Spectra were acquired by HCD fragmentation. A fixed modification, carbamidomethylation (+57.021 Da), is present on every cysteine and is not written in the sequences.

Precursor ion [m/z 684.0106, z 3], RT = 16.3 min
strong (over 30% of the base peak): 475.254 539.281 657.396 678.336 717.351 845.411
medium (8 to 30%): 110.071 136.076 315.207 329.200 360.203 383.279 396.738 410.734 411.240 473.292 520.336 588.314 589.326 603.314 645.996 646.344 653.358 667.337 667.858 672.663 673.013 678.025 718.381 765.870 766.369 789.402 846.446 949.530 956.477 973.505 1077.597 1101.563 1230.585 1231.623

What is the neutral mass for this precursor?
Neutral mass = 3 × (m/z − 1.00728) = 2049.010 Da.

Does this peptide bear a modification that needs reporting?
Nope.

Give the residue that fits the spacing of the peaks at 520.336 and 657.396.
gap=137.060; residue=histidine (H); residue mass=137.059

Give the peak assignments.
360.203	y3 +ARN
473.292	y4 +L
588.314	y5 +D
717.351	y6 +E
845.411	y7 +Q
1230.585	y10 +EQQ
383.279	b3 +LLR
520.336	b4 +H
657.396	b5 +H
329.200	b5^2+
410.734	b6^2+ +Y
475.254	b7^2+ +E
539.281	b8^2+ +Q
603.314	b9^2+ +Q
667.337	b10^2+ +Q
678.336	p-17^3+
110.071	immonium H
136.076	immonium Y

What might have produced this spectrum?
LLRHHYEQQQEDLARN
Confidence in the match: firm, 99%

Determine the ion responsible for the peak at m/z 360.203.
m/z 360.203: y3, the last 3 residues (ARN), charge 1+.

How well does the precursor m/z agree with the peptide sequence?
Computed m/z 684.0120, giving -2.0 ppm error.